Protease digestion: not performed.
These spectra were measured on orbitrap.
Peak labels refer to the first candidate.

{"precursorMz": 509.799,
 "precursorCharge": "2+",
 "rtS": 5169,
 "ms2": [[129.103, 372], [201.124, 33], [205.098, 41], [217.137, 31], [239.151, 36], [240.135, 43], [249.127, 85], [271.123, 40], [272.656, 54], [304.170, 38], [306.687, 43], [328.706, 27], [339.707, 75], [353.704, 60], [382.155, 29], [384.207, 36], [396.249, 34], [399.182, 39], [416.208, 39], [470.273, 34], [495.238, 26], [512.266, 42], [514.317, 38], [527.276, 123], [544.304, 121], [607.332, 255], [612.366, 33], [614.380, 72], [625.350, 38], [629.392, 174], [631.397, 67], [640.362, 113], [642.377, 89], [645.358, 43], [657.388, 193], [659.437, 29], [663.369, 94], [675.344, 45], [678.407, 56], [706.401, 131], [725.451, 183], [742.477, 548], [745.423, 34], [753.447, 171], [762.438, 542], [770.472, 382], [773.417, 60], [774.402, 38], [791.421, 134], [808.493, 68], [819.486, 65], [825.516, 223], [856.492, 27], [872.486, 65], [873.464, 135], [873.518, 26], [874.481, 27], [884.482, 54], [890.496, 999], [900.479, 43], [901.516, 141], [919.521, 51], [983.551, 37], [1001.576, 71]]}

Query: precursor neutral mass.
Multiplying (m/z − 1.00728) by 2 gives a neutral mass of 1017.583 Da.

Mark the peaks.
y2: 249.127
y5: 631.397
y6: 762.438
y7: 890.496
b4: 544.304
b4^2: 272.656
b5: 657.388
b6: 770.472
b7: 901.516
y7-NH3: 873.464
b2-H2O: 239.151
b2-NH3: 240.135
b4-NH3: 527.276
b5-NH3: 640.362
b6-NH3: 753.447
b7-NH3: 884.482
a5: 629.392
a6: 742.477
a7: 873.518
int(QMR): 416.208
int(MRIL): 514.317

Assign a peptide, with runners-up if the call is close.
KQMRILMV - almost certain

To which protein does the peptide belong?
ADP-ribosylation factor 4 (ARF4, P18085), residues 16 to 23; the same sequence is also encoded elsewhere (other genes: 1).

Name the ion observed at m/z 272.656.
Peak m/z 272.656 -> b4^2: the first 4 residues (KQMR), charge 2+.

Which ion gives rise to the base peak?
The peak at m/z 890.496 is the ion y7, which here means the last 7 residues (QMRILMV), charge 1+.

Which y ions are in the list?
y2, y5, y6 and y7.